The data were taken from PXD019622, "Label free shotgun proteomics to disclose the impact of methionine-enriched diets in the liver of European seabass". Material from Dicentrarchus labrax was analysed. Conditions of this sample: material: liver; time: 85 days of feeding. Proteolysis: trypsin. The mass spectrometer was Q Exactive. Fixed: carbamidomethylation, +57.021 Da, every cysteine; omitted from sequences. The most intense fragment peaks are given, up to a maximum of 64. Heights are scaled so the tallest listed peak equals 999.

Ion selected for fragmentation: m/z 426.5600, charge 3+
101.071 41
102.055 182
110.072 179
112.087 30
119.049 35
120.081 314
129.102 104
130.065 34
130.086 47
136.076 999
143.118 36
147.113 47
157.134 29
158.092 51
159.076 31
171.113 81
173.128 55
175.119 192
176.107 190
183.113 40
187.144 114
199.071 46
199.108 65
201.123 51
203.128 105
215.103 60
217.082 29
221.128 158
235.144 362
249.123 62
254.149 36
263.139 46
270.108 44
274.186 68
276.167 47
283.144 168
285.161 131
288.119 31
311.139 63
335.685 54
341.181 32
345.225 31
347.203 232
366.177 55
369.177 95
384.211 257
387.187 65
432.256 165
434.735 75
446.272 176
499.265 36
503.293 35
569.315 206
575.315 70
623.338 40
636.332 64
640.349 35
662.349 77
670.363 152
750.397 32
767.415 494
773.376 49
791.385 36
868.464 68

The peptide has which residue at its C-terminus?
R, arginine.

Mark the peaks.
136.076 immonium Y, 767.415 y7, 235.144 a2, 120.081 immonium F, 384.211 y7^2, 569.315 y5, 175.119 y1, 110.072 immonium H, 283.144 int(YF-28), 432.256 y4, 221.128 int(FT-28), 670.363 y6, 285.161 y5^2, 171.113 int(GL), 434.735 y8^2, 868.464 y8, 199.108 int(TP), 311.139 int(YF), 249.123 int(FT), 335.685 y6^2, 158.092 y1-17, 263.139 b2, 143.118 int(GL-28), 499.265 y9-18^2, 345.225 y3, 112.087 immonium R-17

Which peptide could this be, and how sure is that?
{"VYFTPTHSGLR": "confident, 99%"}

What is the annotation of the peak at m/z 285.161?
m/z 285.161: y5^2, the last 5 residues (HSGLR), charge 2+.

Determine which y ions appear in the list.
y1, y3, y4, y5, y6, y7 and y8.